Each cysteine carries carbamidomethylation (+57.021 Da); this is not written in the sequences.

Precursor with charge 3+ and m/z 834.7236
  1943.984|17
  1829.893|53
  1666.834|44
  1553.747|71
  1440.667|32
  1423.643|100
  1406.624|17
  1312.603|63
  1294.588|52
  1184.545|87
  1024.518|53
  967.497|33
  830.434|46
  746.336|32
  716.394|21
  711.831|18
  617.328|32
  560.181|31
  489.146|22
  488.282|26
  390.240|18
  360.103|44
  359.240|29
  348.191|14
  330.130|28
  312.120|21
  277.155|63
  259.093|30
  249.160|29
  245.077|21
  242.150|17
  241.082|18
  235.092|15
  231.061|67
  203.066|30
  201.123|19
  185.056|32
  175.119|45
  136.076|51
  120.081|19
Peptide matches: {"DDEEALYLLQQCGHNVEEALR": 0.99}
Theoretical neutral mass: 2501.1493 Da
Matched intensity: 90%
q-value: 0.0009
Precursor neutral mass: 2501.149 Da
Residues the ladder does not order: A19-L20
Peak annotations: 136.076 is imm(Y), 175.119 is y1+, 203.066 is a2+, 231.061 is b2+, 241.082 is int EE-H2O, 242.150 is int LQ, 245.077 is int DE, 249.160 is int LY-CO, 259.093 is int EE, 277.155 is int LY, 312.120 is int EEA-H2O, 330.130 is int EEA, 348.191 is int ALY, 359.240 is y3+, 360.103 is b3+, 390.240 is int LYL, 488.282 is y4+, 489.146 is b4+, 560.181 is b5+, 617.328 is y5+, 711.831 is y12-H2O++, 716.394 is y6+, 830.434 is y7+, 967.497 is y8+, 1024.518 is y9+, 1184.545 is y10+, 1294.588 is y11-H2O+, 1312.603 is y11+, 1423.643 is y12-NH3+, 1440.667 is y12+, 1553.747 is y13+, 1666.834 is y14+, 1829.893 is y15+

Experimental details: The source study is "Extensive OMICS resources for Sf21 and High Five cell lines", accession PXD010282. The study covers Spodoptera frugiperda and Trichoplusia ni. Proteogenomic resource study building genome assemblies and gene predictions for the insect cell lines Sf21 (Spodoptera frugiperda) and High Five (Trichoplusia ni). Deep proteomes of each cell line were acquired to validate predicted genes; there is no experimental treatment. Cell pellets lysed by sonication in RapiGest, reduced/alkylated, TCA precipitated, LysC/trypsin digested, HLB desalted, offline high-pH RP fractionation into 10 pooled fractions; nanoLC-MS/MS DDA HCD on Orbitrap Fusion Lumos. Sample details: strain: Sf21; material: cells; extract: tryptic peptides, high pH reversed-phase prefractionated; method: MaxQuant Andromeda peak list, HCD FTMS. The sample was digested using trypsin. Fragment m/z values are singly charged equivalents where a charge could be assigned, and as recorded otherwise.